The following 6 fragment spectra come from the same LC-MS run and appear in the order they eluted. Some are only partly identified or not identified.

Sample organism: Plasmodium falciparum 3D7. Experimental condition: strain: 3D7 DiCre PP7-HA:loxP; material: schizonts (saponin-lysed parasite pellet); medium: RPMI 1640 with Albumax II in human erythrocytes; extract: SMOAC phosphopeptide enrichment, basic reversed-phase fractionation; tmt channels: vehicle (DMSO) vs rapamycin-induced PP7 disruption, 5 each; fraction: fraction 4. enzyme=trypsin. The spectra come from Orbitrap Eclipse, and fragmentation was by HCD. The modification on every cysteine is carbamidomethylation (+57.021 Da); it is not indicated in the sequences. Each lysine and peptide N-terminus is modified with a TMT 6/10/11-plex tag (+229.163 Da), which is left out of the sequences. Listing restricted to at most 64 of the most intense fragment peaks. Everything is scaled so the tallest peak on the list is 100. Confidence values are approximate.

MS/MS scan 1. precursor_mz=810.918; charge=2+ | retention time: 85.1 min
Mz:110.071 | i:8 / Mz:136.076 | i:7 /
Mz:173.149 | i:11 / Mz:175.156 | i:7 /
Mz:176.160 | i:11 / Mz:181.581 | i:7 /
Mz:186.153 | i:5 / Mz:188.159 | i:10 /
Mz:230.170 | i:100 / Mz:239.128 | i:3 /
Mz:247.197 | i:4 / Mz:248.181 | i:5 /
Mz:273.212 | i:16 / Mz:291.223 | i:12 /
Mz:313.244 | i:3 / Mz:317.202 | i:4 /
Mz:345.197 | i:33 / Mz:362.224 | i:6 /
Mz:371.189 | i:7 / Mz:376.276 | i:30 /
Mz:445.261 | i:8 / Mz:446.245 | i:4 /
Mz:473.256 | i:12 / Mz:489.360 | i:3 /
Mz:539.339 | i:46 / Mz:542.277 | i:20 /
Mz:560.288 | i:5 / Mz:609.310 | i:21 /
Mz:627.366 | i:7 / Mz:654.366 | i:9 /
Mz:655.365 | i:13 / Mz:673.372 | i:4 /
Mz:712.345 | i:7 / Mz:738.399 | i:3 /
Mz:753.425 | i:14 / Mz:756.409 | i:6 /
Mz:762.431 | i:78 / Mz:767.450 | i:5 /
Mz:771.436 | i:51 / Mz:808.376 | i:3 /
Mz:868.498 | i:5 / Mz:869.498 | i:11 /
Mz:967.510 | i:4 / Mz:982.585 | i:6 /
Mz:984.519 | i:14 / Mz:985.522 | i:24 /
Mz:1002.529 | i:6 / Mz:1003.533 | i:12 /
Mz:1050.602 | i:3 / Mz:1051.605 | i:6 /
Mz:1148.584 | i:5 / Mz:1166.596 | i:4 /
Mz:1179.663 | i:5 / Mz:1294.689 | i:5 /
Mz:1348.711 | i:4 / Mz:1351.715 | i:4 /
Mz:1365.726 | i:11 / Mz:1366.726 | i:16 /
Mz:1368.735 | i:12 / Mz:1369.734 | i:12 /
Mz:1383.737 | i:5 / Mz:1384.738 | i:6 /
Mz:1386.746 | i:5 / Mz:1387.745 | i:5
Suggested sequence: DQSLT[Phospho]LDYK
Probability: 80%
Other candidates: DQS[Phospho]LTLDYK [20%]
These differ only in where the modification sits.
Identified fragments under the best match:
136.076	Y immonium
230.170	cleaved tag
317.202	a(1)
345.197	b(1)
376.276	y(1)
445.261	a(2)
473.256	b(2)
539.339	y(2)
542.277	b(3)-H2O
560.288	b(3)
654.366	y(3)
655.365	b(4)-H2O
673.372	b(4)
756.409	b(5)-H3PO4
767.450	y(4)
869.498	b(6)-H3PO4
984.519	b(7)-H3PO4
1050.602	y(7)-H3PO4
1148.584	y(7)

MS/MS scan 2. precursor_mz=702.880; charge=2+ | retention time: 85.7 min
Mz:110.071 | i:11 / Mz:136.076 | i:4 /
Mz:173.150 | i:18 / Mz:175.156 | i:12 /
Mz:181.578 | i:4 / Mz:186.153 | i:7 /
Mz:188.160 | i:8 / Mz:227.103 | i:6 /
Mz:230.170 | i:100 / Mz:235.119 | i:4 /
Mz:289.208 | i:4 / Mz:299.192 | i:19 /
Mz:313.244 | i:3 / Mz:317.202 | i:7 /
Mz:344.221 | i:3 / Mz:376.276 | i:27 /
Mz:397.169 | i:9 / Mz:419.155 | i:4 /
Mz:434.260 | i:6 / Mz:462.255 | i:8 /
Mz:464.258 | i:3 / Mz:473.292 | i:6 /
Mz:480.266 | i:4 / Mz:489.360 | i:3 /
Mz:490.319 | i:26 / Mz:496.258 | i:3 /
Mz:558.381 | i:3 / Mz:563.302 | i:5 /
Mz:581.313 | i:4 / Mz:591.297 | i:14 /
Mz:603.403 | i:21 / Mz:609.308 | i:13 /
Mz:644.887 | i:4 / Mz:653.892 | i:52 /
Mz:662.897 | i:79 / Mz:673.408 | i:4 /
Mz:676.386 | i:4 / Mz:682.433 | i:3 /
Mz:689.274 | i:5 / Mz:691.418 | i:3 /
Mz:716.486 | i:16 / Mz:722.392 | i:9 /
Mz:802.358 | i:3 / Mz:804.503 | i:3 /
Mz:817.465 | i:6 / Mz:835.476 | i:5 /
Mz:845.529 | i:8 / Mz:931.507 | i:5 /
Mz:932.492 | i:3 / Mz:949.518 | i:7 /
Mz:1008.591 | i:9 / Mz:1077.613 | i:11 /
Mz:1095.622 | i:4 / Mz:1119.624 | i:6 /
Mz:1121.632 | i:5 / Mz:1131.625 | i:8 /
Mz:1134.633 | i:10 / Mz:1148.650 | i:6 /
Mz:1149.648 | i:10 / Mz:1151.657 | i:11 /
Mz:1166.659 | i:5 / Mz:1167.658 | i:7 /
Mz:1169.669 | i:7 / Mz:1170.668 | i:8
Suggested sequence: S[Phospho]YELLNK
Probability: 99%
Formula: C55[13C]8H104N11[15N]2O20P
Identified fragments:
136.076	Y immonium
230.170	cleaved tag
376.276	y(1)
397.169	b(1)
462.255	b(2)-H3PO4
473.292	y(2)-NH3
490.319	y(2)
591.297	b(3)-H3PO4
603.403	y(3)
653.892	precursor-H3PO4(2+)
689.274	b(3)
716.486	y(4)
802.358	b(4)
817.465	b(5)-H3PO4
845.529	y(5)
931.507	b(6)-H3PO4
1008.591	y(6)

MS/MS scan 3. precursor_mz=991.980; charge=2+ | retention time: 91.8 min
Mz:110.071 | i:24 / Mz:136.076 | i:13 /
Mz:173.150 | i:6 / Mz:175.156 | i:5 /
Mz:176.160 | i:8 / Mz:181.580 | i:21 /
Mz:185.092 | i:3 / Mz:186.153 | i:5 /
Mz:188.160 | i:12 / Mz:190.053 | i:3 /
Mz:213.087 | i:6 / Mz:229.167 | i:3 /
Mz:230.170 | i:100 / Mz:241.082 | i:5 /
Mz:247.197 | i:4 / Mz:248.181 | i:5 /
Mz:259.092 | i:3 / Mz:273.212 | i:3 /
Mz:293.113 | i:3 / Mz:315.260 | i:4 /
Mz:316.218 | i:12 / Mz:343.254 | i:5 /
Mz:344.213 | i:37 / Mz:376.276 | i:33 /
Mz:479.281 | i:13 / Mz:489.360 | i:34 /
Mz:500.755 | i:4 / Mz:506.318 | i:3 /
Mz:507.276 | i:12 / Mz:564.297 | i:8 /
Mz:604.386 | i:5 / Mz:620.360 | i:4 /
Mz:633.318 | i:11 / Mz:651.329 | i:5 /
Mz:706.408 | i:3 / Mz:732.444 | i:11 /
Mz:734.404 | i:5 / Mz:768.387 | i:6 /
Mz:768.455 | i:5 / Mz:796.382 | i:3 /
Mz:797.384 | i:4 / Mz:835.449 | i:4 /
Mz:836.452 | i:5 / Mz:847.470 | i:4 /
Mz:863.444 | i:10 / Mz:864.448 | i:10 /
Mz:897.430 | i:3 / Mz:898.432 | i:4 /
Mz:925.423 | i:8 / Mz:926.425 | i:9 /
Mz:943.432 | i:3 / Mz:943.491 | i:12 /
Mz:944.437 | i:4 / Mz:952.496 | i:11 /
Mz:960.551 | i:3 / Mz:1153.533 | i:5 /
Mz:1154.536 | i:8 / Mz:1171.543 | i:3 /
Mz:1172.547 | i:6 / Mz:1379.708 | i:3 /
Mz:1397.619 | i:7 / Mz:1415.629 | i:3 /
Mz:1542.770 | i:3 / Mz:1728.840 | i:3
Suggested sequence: NYGS[Phospho]YEIDQDIK
Probability: 99%
Formula: C79[13C]8H134N17[15N]2O31P
Identified fragments:
136.076	Y immonium
230.170	cleaved tag
316.218	a(1)
344.213	b(1)
376.276	y(1)
479.281	a(2)
489.360	y(2)
507.276	b(2)
564.297	b(3)
604.386	y(3)
633.318	b(4)-H3PO4
732.444	y(4)
796.382	b(5)-H3PO4
847.470	y(5)
925.423	b(6)-H3PO4
926.425	b(6)-H3PO4 isotope
960.551	y(6)
1153.533	b(8)-H3PO4

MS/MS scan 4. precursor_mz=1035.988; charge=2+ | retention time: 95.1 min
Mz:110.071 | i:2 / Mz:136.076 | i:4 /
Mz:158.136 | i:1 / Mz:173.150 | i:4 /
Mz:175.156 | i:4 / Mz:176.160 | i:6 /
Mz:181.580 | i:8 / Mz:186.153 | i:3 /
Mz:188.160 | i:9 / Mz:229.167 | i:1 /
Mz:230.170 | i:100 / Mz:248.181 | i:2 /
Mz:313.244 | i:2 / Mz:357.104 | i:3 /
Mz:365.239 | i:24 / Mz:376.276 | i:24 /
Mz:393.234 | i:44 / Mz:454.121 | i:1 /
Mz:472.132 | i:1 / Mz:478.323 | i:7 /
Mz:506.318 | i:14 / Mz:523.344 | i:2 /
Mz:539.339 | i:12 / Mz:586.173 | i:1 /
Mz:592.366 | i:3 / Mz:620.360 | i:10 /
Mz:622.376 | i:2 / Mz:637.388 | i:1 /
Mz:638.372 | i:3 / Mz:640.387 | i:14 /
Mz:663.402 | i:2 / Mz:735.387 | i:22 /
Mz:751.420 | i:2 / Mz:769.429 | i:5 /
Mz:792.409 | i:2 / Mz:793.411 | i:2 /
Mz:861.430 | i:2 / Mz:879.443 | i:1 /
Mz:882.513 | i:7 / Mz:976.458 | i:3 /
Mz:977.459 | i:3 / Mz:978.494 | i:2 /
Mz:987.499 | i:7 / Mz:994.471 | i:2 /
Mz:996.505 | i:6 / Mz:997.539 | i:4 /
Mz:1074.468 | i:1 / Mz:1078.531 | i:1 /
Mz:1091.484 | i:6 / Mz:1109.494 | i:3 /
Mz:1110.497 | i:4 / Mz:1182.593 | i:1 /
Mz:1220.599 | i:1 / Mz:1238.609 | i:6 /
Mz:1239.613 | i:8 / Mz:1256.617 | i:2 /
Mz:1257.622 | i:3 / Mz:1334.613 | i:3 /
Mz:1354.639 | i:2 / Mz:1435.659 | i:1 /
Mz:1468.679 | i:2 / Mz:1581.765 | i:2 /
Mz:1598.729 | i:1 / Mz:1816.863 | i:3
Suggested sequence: YINDGS[Phospho]DDLETYK
Probability: 99%
Formula: C82[13C]8H138N17[15N]2O34P
Identified fragments:
136.076	Y immonium
230.170	cleaved tag
365.239	a(1)
376.276	y(1)
393.234	b(1)
478.323	a(2)
506.318	b(2)
539.339	y(2)
592.366	a(3)
620.360	b(3)
622.376	y(3)-H2O
640.387	y(3)
735.387	b(4)
751.420	y(4)-H2O
769.429	y(4)
792.409	b(5)
861.430	b(6)-H3PO4
882.513	y(5)
976.458	b(7)-H3PO4
977.459	b(7)-H3PO4 isotope
997.539	y(6)
1091.484	b(8)-H3PO4
1238.609	y(9)-H3PO4
1239.613	y(9)-H3PO4 isotope

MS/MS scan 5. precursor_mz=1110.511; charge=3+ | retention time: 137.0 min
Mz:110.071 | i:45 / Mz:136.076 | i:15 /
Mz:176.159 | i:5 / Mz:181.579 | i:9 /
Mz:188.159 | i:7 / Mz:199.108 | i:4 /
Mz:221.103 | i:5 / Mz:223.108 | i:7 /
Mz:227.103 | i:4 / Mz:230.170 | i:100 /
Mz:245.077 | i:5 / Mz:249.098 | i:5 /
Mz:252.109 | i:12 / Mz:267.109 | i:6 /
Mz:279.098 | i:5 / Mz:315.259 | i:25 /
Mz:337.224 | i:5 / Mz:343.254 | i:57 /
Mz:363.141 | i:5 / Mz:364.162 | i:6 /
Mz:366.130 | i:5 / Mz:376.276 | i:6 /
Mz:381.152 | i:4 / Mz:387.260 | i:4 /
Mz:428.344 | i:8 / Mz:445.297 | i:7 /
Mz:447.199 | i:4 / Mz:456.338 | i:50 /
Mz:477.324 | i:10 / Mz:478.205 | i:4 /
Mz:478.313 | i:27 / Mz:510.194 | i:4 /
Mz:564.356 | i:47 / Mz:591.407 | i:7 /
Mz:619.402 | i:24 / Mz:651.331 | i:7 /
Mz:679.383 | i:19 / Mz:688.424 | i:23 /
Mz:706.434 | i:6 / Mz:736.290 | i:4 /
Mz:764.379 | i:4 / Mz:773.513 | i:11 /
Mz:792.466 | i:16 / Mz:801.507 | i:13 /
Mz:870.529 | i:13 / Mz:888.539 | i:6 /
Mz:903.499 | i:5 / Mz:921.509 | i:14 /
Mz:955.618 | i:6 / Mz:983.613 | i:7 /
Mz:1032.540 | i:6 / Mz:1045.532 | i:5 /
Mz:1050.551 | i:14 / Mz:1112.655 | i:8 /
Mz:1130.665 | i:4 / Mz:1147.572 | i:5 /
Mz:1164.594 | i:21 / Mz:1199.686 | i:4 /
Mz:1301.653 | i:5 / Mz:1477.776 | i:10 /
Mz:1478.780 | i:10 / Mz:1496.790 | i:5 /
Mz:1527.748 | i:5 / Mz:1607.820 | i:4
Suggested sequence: LLYSIS[Phospho]LES[Phospho]YDEPEHNEELDSKT
Probability: 50%
Other candidates: LLYSIS[Phospho]LESY[Phospho]DEPEHNEELDSKT [40%]
These differ only in where the modification sits.
Identified fragments under the best match:
110.071	H immonium
136.076	Y immonium
199.108	int EP-CO
227.103	int EP
230.170	cleaved tag
245.077	int DE
249.098	int EH-H2O
252.109	int HN
267.109	int EH
279.098	int YD
315.259	a(1)
343.254	b(1)
363.141	int EHN-H2O
364.162	int PEH
381.152	int EHN
428.344	a(2)
445.297	int SK
456.338	b(2)
477.324	y(2)
478.205	int PEHN
510.194	int EHNE
564.356	y(3)
591.407	a(3)
619.402	b(3)
651.331	y(9)(2+)
679.383	y(4)
688.424	b(4)-H2O
706.434	b(4)
736.290	int PEHNEE
764.379	y(11)(2+)
792.466	y(5)
801.507	b(5)-H2O
888.539	b(6)-H3PO4
903.499	y(6)-H2O
921.509	y(6)
1032.540	y(7)-H2O
1050.551	y(7)
1130.665	b(8)-H3PO4
1147.572	y(8)-NH3
1164.594	y(8)
1301.653	y(9)
1527.748	y(11)

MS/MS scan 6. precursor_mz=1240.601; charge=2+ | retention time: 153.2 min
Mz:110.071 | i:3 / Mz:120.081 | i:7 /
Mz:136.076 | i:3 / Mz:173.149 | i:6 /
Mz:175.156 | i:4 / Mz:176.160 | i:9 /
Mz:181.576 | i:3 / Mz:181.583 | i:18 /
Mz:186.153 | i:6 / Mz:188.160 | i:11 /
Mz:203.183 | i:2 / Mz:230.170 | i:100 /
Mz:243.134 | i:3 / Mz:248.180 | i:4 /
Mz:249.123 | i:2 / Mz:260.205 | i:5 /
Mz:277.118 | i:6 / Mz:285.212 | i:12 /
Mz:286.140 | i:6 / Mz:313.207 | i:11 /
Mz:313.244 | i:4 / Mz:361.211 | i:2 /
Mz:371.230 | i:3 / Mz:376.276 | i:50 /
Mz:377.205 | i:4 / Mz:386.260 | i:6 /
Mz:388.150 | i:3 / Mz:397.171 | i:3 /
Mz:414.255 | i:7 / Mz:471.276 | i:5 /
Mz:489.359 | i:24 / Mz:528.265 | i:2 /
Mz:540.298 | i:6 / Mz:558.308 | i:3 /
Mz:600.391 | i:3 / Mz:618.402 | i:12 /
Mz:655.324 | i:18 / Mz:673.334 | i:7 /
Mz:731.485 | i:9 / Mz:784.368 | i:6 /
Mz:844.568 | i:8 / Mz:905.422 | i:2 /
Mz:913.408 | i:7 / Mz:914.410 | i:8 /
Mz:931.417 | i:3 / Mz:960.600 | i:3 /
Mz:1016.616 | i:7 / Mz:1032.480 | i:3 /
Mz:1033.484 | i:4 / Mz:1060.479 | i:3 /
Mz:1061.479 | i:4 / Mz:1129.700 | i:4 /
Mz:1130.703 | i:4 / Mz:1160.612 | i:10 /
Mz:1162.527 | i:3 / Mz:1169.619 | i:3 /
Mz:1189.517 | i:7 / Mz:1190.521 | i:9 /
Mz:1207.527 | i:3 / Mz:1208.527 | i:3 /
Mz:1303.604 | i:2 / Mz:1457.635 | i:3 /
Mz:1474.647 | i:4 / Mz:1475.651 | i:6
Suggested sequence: M[Oxidation]TGS[Phospho]DEEFEIGDILEIK
Probability: 75%
Other candidates: M[Oxidation]T[Phospho]GSDEEFEIGDILEIK [20%]
These differ only in where the modification sits.
Identified fragments under the best match:
120.081	F immonium
230.170	cleaved tag
286.140	int IGD
376.276	y(1)
377.205	b(1)
414.255	b(2)-CH4SO
471.276	b(3)-CH4SO
489.359	y(2)
600.391	y(3)-H2O
618.402	y(3)
731.485	y(4)
844.568	y(5)
1016.616	y(7)
1129.700	y(8)
1130.703	y(8) isotope